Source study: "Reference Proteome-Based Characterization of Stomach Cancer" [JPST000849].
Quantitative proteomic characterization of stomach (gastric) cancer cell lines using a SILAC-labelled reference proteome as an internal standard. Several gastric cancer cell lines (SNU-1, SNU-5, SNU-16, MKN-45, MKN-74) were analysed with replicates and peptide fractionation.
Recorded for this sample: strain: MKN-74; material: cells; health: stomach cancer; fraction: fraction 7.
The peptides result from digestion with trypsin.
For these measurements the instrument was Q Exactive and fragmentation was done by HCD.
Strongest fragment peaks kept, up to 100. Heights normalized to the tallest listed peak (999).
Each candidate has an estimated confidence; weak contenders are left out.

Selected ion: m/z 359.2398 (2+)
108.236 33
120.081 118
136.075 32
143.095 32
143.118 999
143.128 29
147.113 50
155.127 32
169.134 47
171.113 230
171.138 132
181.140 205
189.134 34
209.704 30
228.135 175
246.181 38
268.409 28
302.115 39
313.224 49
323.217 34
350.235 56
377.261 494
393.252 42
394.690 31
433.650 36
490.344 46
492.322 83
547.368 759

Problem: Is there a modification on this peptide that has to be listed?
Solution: Reportable modification: yes; a heavy SILAC label on R7.

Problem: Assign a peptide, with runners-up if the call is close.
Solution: GLGLPVR[Label:13C(6)]
Confidence: 0.95
Close rivals: none found

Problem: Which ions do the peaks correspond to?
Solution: 143.118 a2 | 171.113 b2 | 181.140 y1 | 228.135 b3 | 350.235 prec-18^2 | 377.261 y3 | 490.344 y4 | 547.368 y5

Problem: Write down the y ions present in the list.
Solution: y1, y3, y4 and y5.